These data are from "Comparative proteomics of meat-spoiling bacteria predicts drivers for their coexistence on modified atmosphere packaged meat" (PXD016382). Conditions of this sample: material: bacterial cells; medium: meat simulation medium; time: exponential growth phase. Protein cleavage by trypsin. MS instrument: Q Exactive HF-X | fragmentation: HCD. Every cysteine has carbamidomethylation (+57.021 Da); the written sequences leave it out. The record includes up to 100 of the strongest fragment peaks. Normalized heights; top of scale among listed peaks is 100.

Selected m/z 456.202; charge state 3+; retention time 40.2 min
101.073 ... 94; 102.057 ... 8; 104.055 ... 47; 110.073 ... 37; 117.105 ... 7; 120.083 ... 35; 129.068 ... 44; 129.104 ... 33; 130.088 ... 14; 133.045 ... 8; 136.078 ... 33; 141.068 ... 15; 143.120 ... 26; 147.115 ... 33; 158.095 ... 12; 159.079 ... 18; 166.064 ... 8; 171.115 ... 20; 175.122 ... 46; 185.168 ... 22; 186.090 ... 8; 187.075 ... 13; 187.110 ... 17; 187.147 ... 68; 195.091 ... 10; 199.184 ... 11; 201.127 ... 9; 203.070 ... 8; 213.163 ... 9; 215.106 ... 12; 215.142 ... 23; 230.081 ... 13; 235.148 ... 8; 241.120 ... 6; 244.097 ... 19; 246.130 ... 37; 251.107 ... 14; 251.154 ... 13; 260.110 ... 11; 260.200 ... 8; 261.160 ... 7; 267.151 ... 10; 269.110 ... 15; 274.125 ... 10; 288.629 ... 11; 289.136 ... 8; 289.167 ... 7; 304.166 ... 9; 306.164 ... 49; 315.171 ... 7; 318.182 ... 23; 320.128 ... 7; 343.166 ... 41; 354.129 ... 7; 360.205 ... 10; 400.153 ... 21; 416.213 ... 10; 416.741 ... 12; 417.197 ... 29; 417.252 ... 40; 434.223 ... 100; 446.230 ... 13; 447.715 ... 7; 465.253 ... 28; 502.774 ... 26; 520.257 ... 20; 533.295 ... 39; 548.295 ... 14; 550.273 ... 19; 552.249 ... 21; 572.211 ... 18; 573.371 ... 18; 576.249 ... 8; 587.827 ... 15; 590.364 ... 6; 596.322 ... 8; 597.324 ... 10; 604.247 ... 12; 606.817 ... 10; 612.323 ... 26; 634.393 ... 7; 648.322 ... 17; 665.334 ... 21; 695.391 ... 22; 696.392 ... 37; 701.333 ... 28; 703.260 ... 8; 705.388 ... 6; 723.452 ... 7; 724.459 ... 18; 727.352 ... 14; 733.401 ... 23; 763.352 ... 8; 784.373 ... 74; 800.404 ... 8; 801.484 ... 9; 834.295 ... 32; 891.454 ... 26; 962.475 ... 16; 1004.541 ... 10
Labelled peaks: 175.122 is y1; 306.164 is y2; 434.223 is y3; 533.295 is y4; 267.151 is y4++; 648.322 is y5; 763.352 is y6; 400.153 is b3; 604.247 is b5; 834.295 is b7; 158.095 is y1-NH3; 289.136 is y2-NH3; 416.213 is y3-H2O; 417.197 is y3-NH3; 576.249 is a5; 320.128 is internal GFN[+0.9840]; 343.166 is internal DVQ; 101.073 is immonium Q; 104.055 is immonium M; 110.073 is immonium H; 120.083 is immonium F
Suggested sequence: MMHGFN[+0.9840]DVQMR
Estimated confidence: confident
PTMs: deamidation on N6
Formula: C56H87N17O17S3
Theoretical neutral mass: 1365.5628 Da
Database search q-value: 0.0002
Protein's organism: Brochothrix thermosphacta
Measured neutral mass: 1365.584 Da
Order not fixed by the main ion series: M1-H3, G4-F5